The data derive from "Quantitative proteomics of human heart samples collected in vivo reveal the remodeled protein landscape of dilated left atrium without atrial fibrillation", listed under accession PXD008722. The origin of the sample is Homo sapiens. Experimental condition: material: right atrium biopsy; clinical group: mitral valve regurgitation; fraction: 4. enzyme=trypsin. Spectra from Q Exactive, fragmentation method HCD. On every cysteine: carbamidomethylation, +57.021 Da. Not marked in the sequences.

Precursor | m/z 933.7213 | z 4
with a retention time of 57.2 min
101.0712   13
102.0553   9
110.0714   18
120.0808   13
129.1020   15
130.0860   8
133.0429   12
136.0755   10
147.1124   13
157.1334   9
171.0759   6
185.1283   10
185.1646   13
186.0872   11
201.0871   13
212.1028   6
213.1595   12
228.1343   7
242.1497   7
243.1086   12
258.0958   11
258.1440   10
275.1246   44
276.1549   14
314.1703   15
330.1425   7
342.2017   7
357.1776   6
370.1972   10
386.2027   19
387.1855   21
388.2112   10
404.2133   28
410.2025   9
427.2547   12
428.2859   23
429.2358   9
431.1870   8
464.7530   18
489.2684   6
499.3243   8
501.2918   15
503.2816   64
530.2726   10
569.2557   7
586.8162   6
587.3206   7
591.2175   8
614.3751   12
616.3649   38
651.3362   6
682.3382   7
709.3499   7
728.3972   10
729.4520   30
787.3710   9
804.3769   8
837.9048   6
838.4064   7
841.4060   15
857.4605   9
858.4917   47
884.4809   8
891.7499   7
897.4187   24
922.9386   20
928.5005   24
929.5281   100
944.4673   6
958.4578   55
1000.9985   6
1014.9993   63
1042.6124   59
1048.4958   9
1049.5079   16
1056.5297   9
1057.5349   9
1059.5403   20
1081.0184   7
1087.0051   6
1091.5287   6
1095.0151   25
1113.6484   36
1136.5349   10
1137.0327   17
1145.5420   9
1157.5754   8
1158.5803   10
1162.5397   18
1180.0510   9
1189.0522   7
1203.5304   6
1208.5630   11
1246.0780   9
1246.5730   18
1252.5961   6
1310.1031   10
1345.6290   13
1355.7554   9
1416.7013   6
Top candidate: HHLIINEAMLEDAGHYALCTSGGQALAELIVQEK
Posterior probability: 99%
Close rivals: nothing close
Elemental formula: C162H259N45O52S2 | Mass error: +3.0 ppm | Intensity explained: 80% | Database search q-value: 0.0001 | Neutral mass: 3730.856 Da | Residues the ladder does not order: N6-E7, A13-H15
Peak labels:
101.0712	immonium Q
102.0553	immonium E
110.0714	immonium H
129.1020	y1-H2O
130.0860	y1-NH3
133.0429	immonium C(cam)
136.0755	immonium Y
147.1124	y1
157.1334	int AL-CO
185.1283	int AL
185.1646	int IV-CO
186.0872	int GQ
201.0871	int EA
213.1595	int IV
228.1343	int IN
243.1086	int GGQ
258.1440	y2-H2O
275.1246	b2
276.1549	y2
314.1703	int LAE
330.1425	int SGGQ
357.1776	int INE
370.1972	b3-H2O
386.2027	y3-H2O
387.1855	y3-NH3
388.2112	b3
404.2133	y3
427.2547	int LAEL
429.2358	b7++
464.7530	b8++
501.2918	b4
503.2816	y4
530.2726	b9++
586.8162	b10++
587.3206	b10++ iso1
614.3751	b5
616.3649	y5
651.3362	b11++
729.4520	y6
841.4060	b15++
857.4605	b7
858.4917	y7
897.4187	b25+++
922.9386	b16++
928.5005	b8
929.5281	y8
958.4578	b17++
1014.9993	b18++
1042.6124	y9
1059.5403	b9
1095.0151	b19++
1113.6484	y10
1136.5349	b20-H2O++
1137.0327	b20-NH3++
1145.5420	b20++
1158.5803	y22++
1180.0510	b21-H2O++
1189.0522	b21++
1208.5630	b22-H2O++
1246.0780	b23++
1246.5730	b23++ iso1
1310.1031	b24++
1345.6290	b25++
1355.7554	y13
1416.7013	b12